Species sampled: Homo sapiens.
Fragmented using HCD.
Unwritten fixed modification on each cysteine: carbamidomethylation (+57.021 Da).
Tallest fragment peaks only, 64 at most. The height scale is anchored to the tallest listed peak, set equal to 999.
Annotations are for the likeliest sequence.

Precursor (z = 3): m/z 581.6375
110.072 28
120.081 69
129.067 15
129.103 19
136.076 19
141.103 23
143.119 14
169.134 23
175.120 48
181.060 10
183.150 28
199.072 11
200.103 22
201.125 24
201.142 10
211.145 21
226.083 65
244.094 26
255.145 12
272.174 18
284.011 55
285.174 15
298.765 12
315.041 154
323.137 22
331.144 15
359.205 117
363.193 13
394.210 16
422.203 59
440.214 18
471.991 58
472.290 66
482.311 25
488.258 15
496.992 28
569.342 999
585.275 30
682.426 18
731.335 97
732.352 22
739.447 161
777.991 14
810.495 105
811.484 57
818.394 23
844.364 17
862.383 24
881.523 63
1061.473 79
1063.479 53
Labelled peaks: 175.12 = y1 +R, 272.17 = y2 +P, 359.21 = y3 +S, 472.29 = y4 +L, 569.34 = y5 +P, 285.17 = y5 2+, 682.43 = y6 +L, 739.45 = y7 +G, 810.50 = y8 +A, 881.52 = y9 +A, 244.09 = b2 +Q[+0.9840]N, 440.21 = b4 +PV, 731.34 = b6 +YQ, 862.38 = b7 +M, 1061.47 = b10 +AAG, 255.15 = y2-NH3, 226.08 = b2-H2O, 323.14 = b3-H2O, 422.20 = b4-H2O, 585.28 = b5-H2O, 844.36 = b7-H2O, 129.07 = int. AG, 183.15 = int. LP-CO, 200.10 = int. AAG, 201.13 = int. LS, 211.15 = int. LP, 331.14 = int. QMA, 136.08 = imm(Y)
Matches:
  Q[+0.9840]NPVYQMAAGLPLSPR (0.60)
  QN[+0.9840]PVYQMAAGLPLSPR (0.40)
Protein: Disabled homolog 2-interacting protein (DAB2IP, Q5VWQ8)
Position in protein: 829-844
Measured neutral mass: 1741.891 Da